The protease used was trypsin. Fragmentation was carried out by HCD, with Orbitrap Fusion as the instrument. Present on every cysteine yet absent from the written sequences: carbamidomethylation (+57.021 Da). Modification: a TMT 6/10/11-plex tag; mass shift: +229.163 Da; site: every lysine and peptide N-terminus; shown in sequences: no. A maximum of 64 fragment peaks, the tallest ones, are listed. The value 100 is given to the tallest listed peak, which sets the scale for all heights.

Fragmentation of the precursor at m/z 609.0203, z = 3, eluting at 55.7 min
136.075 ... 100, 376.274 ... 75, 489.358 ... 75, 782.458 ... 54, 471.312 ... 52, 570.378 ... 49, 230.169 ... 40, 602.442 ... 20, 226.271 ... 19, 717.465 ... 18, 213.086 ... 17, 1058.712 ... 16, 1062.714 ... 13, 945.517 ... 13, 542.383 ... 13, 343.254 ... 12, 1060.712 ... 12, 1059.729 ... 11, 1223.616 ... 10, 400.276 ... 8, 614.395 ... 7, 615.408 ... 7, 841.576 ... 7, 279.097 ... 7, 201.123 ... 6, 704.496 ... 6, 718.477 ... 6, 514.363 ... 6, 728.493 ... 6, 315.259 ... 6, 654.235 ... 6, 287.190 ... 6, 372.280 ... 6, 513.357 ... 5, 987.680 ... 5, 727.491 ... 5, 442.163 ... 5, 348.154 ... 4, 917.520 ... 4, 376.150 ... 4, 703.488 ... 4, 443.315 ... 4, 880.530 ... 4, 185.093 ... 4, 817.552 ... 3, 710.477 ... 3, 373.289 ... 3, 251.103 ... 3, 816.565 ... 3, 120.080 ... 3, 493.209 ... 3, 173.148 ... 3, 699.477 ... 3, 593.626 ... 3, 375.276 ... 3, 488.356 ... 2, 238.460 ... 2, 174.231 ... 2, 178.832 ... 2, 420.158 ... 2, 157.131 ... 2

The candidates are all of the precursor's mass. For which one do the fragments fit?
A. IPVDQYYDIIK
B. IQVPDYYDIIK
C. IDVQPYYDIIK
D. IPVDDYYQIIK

B, that is, IQVPDYYDIIK.

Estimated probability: 0.99
Annotated peaks:
mz,ion
136.075,imm. Y
185.093,PD-CO internal
213.086,PD internal
230.169,intact tag
251.103,DY-CO internal
279.097,DY internal
315.259,a1
343.254,b1
376.150,PDY internal
376.274,y1
443.315,a2
471.312,b2
489.358,y2
542.383,a3
570.378,b3
602.442,y3
654.235,PDYYD internal
717.465,y4
782.458,b5
880.530,y5
917.520,a6
945.517,b6
1223.616,b8